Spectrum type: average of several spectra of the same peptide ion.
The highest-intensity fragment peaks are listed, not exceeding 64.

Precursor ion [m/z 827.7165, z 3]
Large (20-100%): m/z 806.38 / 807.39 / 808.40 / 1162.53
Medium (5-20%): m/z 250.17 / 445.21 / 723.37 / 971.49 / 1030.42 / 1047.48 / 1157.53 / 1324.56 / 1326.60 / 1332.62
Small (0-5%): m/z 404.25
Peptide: SN(+0.98)N(+0.98)GSSPLVLWYNQLGMNDVDR 60%; something else 40%
Fragment matches: y7 806.38 | b10 971.49 | y11 1324.56 | y9-NH3 1030.42 | y9 1047.48 | b11 1157.53 | b5-NH3 445.21

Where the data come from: Sample origin: Escherichia coli. Note that fragmentation was by HCD. Fragment tolerance: 0.5 m/z.